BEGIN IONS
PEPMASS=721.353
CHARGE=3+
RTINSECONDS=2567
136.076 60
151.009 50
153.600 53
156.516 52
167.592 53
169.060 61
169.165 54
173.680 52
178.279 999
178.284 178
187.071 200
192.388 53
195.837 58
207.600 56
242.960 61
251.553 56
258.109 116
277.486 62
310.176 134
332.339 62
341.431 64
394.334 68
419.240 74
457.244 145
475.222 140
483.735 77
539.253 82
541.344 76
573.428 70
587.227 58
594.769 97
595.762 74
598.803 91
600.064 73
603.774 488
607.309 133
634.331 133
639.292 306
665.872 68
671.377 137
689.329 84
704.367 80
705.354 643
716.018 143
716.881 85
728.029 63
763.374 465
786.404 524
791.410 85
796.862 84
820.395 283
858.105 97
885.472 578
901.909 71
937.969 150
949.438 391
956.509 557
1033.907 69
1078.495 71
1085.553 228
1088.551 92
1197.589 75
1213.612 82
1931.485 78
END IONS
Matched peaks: 136.08 (imm(Y)), 169.06 (internal EG-18), 187.07 (internal EG), 258.11 (internal EQ), 310.18 (y(2)), 419.24 (b(3)), 457.24 (y(3)), 475.22 (b(8)^2), 539.25 (b(9)^2), 594.77 (b(10)-18^2), 603.77 (b(10)^2), 607.31 (y(10)^2), 634.33 (b(5)), 639.29 (b(11)^2), 671.38 (y(5)), 763.37 (b(6)), 786.40 (y(6)), 796.86 (b(14)^2), 820.40 (b(7)), 885.47 (y(7)), 949.44 (b(8)), 956.51 (y(8)), 1085.55 (y(9)), 1213.61 (y(10))
Proposed sequence: RYVNTEGEQEAVDTLFYK - 0.99
Molecular formula: C96H144N24O33
Matched intensity: 55%
Bond coverage: 13 of 17
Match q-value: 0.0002
Protein: 3-isopropylmalate dehydrogenase (leuB, P05645)
Order taken from the database: R1-V3, N4-T5, Y17-K18

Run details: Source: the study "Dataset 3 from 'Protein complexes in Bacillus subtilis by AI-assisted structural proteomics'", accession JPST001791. Source organism: Bacillus subtilis subsp. subtilis str. 168. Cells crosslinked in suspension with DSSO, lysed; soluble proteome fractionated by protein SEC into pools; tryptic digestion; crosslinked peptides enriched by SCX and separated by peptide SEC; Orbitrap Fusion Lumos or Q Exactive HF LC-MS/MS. Experimental condition: strain: 168; material: cells, soluble proteome; treatment: in-cell crosslinking with DSSO; extract: crosslinked peptides enriched by cation exchange and size exclusion chromatography. The proteins were cleaved with trypsin. Instrument = Orbitrap Fusion Lumos.